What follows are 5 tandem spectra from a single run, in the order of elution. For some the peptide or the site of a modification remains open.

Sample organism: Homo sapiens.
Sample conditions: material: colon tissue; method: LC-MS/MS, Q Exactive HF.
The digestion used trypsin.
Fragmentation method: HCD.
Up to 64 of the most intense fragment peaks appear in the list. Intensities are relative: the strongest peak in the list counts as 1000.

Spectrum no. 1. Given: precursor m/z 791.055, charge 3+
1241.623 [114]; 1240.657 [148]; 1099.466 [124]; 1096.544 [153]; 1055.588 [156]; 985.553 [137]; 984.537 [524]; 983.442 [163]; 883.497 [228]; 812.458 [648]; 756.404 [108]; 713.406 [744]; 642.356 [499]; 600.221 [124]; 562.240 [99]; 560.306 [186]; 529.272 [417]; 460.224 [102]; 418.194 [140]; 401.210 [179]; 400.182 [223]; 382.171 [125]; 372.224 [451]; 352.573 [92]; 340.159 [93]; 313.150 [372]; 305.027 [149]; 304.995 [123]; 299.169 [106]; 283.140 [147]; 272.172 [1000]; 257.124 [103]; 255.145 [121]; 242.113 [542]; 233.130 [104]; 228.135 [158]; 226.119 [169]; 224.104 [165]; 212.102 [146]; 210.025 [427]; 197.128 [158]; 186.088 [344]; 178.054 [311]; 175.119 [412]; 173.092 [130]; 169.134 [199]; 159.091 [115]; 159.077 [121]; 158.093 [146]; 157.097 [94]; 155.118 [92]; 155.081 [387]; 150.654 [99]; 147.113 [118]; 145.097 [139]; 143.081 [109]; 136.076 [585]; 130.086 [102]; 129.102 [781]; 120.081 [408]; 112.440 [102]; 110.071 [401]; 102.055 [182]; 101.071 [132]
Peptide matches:
  ASTASPC(+57.02)NNNINAATAVALQEPR isolated at M+1 [strong]
Modifications: carbamidomethylation on C7; Backbone bonds with an ion: 12 of 22; Protein match: La-related protein 4 (LARP4, Q71RC2); Residues: 593-615; Residues the ladder does not order: A1-S2, T3-S5, P6-I11, N12-A13, V17-A18
Peak identities: 175.119 y1 +R; 272.172 y2 +P; 401.210 y3 +E; 529.272 y4 +Q; 642.356 y5 +L; 812.458 y7 +VA; 883.497 y8 +A; 984.537 y9 +T; 1055.588 y10 +A; 1240.657 y12 +NA; 159.077 b2 +AS; 418.194 b5 +TAS; 158.093 y1-17; 255.145 y2-17; 242.113 b3-18; 313.150 b4-18; 400.182 b5-18; 143.081 internal-AA; 145.097 internal-TA-28; 155.081 internal-TA-18; 173.092 internal-TA; 186.088 internal-NA; 228.135 internal-NI; 257.124 internal-NAA; 299.169 internal-INA; 600.221 internal-PC(+57.02)NNN; 101.071 immonium Q; 102.055 immonium E

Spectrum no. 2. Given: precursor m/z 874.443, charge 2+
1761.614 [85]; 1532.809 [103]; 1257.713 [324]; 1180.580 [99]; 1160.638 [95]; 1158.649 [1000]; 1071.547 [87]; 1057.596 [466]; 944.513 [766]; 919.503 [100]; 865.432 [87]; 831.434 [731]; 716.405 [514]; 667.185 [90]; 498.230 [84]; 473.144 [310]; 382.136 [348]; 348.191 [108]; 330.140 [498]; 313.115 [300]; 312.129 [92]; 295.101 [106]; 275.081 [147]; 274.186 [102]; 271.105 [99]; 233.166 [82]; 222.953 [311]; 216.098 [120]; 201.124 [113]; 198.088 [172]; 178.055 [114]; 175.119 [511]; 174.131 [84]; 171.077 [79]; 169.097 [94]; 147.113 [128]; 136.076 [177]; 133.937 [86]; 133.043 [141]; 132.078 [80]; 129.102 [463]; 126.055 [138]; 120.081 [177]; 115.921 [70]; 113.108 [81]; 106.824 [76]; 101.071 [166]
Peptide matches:
  QSNC(+57.02)VTLLDTNQVVR isolated at M+1 [strong]
Modifications: carbamidomethylation on C4; Backbone bonds with an ion: 10 of 14; Protein match: von Willebrand factor A domain-containing protein 8 (VWA8, A3KMH1); Residues: 1413-1427; Residues the ladder does not order: Q1-S2, T10-V13
Peak identities: 175.119 y1 +R; 274.186 y2 +V; 716.405 y6; 831.434 y7 +D; 944.513 y8 +L; 1057.596 y9 +L; 1158.649 y10 +T; 1257.713 y11 +V; 216.098 b2 +QS; 330.140 b3 +N; 198.088 b2-18; 312.129 b3-18; 313.115 b3-17; 473.144 b4-17; 101.071 a1; 865.432 parent-17^2; 201.124 internal-VT; 275.081 internal-NC(+57.02); 133.043 immonium C(cam)

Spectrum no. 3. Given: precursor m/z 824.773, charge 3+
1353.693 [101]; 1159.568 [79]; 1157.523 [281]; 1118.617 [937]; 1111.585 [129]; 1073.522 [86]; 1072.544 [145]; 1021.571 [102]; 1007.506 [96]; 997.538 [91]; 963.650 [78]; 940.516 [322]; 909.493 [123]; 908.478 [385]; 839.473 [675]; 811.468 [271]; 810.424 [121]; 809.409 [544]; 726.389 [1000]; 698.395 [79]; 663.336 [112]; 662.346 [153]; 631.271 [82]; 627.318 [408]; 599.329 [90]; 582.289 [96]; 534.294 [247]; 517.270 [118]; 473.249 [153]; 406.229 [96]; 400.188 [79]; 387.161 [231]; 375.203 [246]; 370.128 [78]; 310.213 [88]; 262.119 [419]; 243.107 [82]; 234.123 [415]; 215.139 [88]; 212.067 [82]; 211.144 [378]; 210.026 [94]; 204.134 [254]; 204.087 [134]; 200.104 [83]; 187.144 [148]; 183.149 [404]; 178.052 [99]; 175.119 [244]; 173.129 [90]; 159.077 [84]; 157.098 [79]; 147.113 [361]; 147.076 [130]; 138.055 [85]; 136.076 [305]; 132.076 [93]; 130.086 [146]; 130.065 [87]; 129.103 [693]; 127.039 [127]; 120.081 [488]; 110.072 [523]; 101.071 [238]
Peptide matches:
  RNENLVITGNNQPIVFQQGTTK isolated at M+1 [strong]
Modifications: none; Backbone bonds with an ion: 15 of 21; Protein match: Beta-sarcoglycan (SGCB, Q16585); Residues: 131-152; Residues the ladder does not order: R1-E3, N4-L5, N11-Q12, G19-T21
Peak identities: 147.113 y1 +K; 406.229 y4 +GTT; 534.294 y5 +Q; 662.346 y6 +Q; 809.409 y7 +F; 908.478 y8 +V; 1021.571 y9 +I; 1118.617 y10 +P; 400.188 b3 +RNE; 627.318 b5 +NL; 726.389 b6 +V; 839.473 b7 +I; 940.516 b8 +T; 997.538 b9 +G; 1111.585 b10 +N; 1353.693 b12 +NQ; 129.103 y1-18; 130.086 y1-17; 517.270 y5-17; 599.329 a5; 698.395 a6; 159.077 internal-TG; 183.149 internal-PI-28; 187.144 internal-IT-28; 211.144 internal-PI; 215.139 internal-IT; 243.107 internal-NQ; 310.213 internal-PIV; 375.203 internal-VFQ; 387.161 internal-TGNN; 101.071 immonium Q; 120.081 immonium F

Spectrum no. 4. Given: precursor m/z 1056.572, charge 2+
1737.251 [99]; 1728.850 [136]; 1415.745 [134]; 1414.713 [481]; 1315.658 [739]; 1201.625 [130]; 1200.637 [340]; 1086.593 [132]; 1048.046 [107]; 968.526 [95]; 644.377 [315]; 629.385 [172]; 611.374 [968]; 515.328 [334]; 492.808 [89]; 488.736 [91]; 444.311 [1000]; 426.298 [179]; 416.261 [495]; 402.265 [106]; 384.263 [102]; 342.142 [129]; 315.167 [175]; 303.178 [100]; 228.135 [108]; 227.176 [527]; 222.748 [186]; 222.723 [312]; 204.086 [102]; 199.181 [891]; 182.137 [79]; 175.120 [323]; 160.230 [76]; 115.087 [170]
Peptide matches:
  LIR(+0.98)SNLVDNTNQVEVLQR [very strong]
Modifications: citrullination on R3; Backbone bonds with an ion: 11 of 17; Residues the ladder does not order: S4-L6, T10-V13
Peak identities: 175.120 y1 +R; 303.178 y2 +Q; 416.261 y3 +L; 515.328 y4 +V; 644.377 y5 +E; 1086.593 y9; 1200.637 y10 +N; 1315.658 y11 +D; 1414.713 y12 +V; 227.176 b2 +LI; 384.263 b3 +R(+0.98); 968.526 y8-17; 199.181 a2; 1048.046 parent-17^2; 228.135 internal-NL; 315.167 internal-SNL

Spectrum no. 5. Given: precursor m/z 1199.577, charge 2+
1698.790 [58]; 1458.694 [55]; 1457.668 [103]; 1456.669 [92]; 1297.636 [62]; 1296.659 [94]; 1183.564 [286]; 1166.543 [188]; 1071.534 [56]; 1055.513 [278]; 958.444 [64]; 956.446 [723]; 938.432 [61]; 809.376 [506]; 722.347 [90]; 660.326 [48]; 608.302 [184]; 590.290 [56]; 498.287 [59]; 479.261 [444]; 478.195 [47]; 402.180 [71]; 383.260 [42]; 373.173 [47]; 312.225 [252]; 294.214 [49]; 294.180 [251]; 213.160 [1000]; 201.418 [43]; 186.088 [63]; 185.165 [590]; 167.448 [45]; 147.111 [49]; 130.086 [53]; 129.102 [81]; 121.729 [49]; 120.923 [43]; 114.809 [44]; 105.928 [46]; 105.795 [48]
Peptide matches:
  IVVADSNNQC(+57.02)IQVFSNEGQFK isolated at M+1 [moderate]
  IVVADSN(+0.98)NQC(+57.02)IQVFSNEGQFK [very weak]
The extra dalton could be deamidation or an isotope peak.
Protein match: Tripartite motif-containing protein 3 (TRIM3, O75382); Residues: 500-520
Peak identities, assuming the first: 147.111 y1 +K; 294.180 y2 +F; 479.261 y4 +GQ; 608.302 y5 +E; 722.347 y6 +N; 809.376 y7 +S; 956.446 y8 +F; 1055.513 y9 +V; 1183.564 y10 +Q; 1296.659 y11 +I; 1456.669 y12 +C(+57.02); 1698.790 y14 +NQ; 213.160 b2 +IV; 312.225 b3 +V; 383.260 b4 +A; 498.287 b5 +D; 129.102 y1-18; 130.086 y1-17; 590.290 y5-18; 938.432 y8-18; 1166.543 y10-17; 294.214 b3-18; 185.165 a2; 186.088 internal-GQ; 373.173 internal-VADS; 402.180 internal-QC(+57.02)I; 478.195 internal-FSNE; 1457.668 y12 isotope